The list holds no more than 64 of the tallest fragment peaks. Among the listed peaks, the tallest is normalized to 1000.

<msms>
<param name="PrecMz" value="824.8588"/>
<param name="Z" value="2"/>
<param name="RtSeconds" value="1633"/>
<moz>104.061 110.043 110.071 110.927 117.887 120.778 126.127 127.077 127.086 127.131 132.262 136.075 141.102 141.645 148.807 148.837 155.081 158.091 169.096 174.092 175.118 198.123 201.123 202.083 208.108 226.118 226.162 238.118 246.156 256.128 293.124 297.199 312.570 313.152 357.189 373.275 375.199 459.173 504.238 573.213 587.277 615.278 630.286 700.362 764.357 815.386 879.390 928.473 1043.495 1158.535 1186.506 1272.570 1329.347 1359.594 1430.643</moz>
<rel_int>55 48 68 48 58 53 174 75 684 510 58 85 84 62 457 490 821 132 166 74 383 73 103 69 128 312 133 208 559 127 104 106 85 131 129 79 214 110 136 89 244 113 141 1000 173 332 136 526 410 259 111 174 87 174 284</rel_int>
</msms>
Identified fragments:
700.362	y6-CH4SO
155.081	b2
127.086	a2
246.156	y2
928.473	y8-CH4SO
1043.495	y9-CH4SO
175.118	y1
815.386	y7-CH4SO
226.118	b3
1430.643	y13-CH4SO
587.277	y5-CH4SO
375.199	y3
238.118	internal PAS-H2O
1272.570	y11-CH4SO
1359.594	y12-CH4SO
764.357	y6
879.390	y7
504.238	y4
158.091	y1-NH3
313.152	b4
357.189	y3-H2O
208.108	b3-H2O
256.128	internal PAS
459.173	internal DDLD
198.123	a3
Peptide call: GPASNDDLDLM(ox)EEAR - 99%
Intensity explained: 65%
Bonds covered: 9 of 14
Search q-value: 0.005
Protein's organism: Actinosynnema pretiosum
Residues whose order the peaks leave open: G1-P2, N5-L8, L10-M11

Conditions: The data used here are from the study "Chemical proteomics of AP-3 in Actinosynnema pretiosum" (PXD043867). The sample comes from Actinosynnema pretiosum. Conditions of this sample: strain: ATCC 31280; material: mycelium cell lysate; genotype: wild type; extract: photoaffinity probe pull-down, streptavidin enrichment; tmt mix: dead-YNE control probe (126) and QG-YNE AP-3 probe (127). The digestion used trypsin. Setup: Orbitrap Fusion Lumos, HCD.